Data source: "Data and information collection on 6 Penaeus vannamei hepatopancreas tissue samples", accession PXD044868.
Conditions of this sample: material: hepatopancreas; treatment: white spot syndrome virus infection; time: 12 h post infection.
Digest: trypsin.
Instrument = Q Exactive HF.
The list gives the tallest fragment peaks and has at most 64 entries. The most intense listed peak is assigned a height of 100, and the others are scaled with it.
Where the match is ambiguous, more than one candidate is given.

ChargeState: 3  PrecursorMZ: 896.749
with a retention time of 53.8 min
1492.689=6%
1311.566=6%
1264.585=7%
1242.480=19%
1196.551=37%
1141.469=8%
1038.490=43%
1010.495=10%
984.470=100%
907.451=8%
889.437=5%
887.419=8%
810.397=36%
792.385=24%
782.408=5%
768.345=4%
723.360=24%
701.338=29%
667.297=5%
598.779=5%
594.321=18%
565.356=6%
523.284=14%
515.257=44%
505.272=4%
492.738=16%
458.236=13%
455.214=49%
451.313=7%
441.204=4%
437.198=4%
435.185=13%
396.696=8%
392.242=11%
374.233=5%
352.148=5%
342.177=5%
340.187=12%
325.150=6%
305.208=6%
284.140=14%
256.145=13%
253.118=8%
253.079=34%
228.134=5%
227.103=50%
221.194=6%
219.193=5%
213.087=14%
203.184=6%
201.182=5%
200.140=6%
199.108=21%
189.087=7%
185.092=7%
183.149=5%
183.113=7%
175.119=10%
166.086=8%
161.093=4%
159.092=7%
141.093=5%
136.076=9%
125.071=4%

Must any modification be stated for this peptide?
Yes, record an iTRAQ 8-plex tag on the N-terminus.

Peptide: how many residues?
Residue count: 21.

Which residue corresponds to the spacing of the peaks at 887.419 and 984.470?
Gap: 97.051 | Match: proline (P) | Residue mass: 97.053

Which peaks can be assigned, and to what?
Imm-W = 159.092, y1 = 175.119, SP internal = 185.092, PE-CO internal = 199.108, DP internal = 213.087, PE internal = 227.103, PW-CO internal = 256.145, PW internal = 284.140, PEL internal = 340.187, b1 = 392.242, PELD internal = 455.214, y4 = 458.236, y8++ = 492.738, b2-H2O = 505.272, y5 = 515.257, b2 = 523.284, b3 = 594.321, y10++ = 598.779, PELDPD internal = 667.297, y6 = 701.338, b4 = 723.360, y13-H2O++ = 768.345, a5 = 782.408, b5-H2O = 792.385, b5 = 810.397, y7 = 887.419, b6-H2O = 889.437, b6 = 907.451, y8 = 984.470, a7 = 1010.495, b7 = 1038.490, y10 = 1196.551, b9 = 1264.585, y11 = 1311.566, b11 = 1492.689

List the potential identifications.
(+304.21)-SMAESPMPELDPDPWWGPGER
Certainty: confident, 99%
Other contenders: n/a

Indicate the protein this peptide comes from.
Epoxide hydrolase (C7M84_013199, A0A3R7M6S0), residues 29 to 49.